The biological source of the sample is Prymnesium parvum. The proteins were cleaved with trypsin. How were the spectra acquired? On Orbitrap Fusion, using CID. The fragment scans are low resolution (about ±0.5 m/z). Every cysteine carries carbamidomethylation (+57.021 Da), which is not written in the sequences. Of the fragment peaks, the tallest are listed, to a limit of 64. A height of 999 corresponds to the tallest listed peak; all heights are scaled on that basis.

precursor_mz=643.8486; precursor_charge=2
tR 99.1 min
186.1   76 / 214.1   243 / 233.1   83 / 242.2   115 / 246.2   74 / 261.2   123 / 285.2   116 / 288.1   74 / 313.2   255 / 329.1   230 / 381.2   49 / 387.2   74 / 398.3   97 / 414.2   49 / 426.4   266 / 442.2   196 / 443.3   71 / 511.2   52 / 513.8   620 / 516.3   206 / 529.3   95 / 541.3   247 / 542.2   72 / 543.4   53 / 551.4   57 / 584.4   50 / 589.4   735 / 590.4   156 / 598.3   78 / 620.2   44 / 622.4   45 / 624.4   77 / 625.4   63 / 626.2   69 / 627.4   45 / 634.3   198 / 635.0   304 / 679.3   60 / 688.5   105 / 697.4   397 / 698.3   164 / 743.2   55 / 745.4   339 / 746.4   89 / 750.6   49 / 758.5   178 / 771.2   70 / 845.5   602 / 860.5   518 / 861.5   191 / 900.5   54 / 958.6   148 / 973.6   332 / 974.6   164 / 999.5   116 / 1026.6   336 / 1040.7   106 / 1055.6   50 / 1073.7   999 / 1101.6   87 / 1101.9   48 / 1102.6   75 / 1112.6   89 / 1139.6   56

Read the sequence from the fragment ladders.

The uncharged mass of the precursor at m/z 643.8486 (2+) is 1285.683 Da.

With water plus a proton (19.018) as the starting point, the y ladder from the C-terminus reads:
y2 288.1: +269.1 = possibly L/I + R (order not shown)
y3 387.2: +99.1 = V
y4 516.3: +129.1 = E
y6 758.5: +242.2 = possibly E + L/I, or K/Q + N (order not shown)
y7 845.5: +87.0 = S
y8 958.6: +113.1 = L/I
y9 1073.7: +115.1 = D
How far from the last y ion to MH+? 213.0 = possibly G + R, or N + V (order not shown)

Reading from the N-terminal end, the b series starts at a proton (1.007):
b2 214.1: +213.1 = possibly G + R, or N + V (order not shown)
b3 329.1: +115.0 = D
b4 442.2: +113.1 = L/I
b5 529.3: +87.1 = S
b? 900.5: +371.2 = an unresolved gap
b? 999.5: +99.0 = V
b? 1112.6: +113.1 = L/I
MH+ - H2O - last b ion: 156.1 = R

The steps fix <gap 213.1>DLS<gap 242.2>EVLR, where a mass stands for residues that they leave open. Mass does not tell L from I, so L stands for either.

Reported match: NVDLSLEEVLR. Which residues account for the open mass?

- NV: calculated 213.111, observed 213.1
- LE: calculated 242.127, observed 242.2
Total: 1285.688 Da calculated, 1285.683 Da from the precursor.

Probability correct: 0.99
Interpreted peaks:
186.1: a2
214.1: b2
288.1: y2
329.1: b3
387.2: y3
442.2: b4
443.3: b4 13C
511.2: b5-H2O
516.3: y4
529.3: b5
624.4: b6-H2O
635.0: parent-H2O++
758.5: y6
845.5: y7
900.5: b8
958.6: y8
999.5: b9
1055.6: y9-H2O
1073.7: y9
1112.6: b10